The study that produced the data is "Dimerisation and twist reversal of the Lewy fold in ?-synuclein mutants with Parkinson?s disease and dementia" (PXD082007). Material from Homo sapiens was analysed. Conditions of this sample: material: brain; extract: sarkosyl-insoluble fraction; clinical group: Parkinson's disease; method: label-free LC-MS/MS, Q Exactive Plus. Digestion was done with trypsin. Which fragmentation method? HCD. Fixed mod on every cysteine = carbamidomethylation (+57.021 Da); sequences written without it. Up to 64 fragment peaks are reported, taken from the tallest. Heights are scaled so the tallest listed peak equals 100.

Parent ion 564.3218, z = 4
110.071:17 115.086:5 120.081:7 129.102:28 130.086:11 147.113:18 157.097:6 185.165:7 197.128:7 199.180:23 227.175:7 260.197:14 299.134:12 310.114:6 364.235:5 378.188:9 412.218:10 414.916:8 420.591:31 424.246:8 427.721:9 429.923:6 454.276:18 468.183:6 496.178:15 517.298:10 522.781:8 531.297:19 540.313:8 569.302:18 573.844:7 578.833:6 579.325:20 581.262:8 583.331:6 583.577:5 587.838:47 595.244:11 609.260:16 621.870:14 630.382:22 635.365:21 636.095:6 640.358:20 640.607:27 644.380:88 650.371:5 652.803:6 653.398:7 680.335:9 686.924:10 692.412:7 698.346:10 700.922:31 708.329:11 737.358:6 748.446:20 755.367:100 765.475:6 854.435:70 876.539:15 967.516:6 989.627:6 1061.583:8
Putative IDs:
- IIHRDIKPSNLLVGEDGHIK | near certain, 99%
Explained intensity: 67% | Bonds covered: 14 of 19 | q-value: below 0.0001 | Protein match: Calcium/calmodulin-dependent protein kinase kinase 2 (CAMKK2, Q96RR4) | Order taken from the database: R4-D5, P8-N10, G17-H18
Assigned peaks: y1+ (147.113), y2+ (260.197), y4+ (454.276), y5+ (569.302), y6+ (698.346), y7+ (755.367), y7++ (378.188), y8+ (854.435), y8++ (427.721), y9+ (967.516), b2+ (227.175), b3+ (364.235), b5+ (635.365), b6+ (748.446), b7+ (876.539), b10++ (587.838), b11++ (644.380), b11+++ (429.923), b12++ (700.922), y1-H2O+ (129.102), y1-NH3+ (130.086), y6-H2O+ (680.335), y7-H2O+ (737.358), b10-H2O++ (578.833), b10-NH3++ (579.325), b12-NH3++ (692.412), a2+ (199.180), int(VG) (157.097), int(PSN) (299.134), int(DGH) (310.114), int(PSNL) (412.218), imm H (110.071)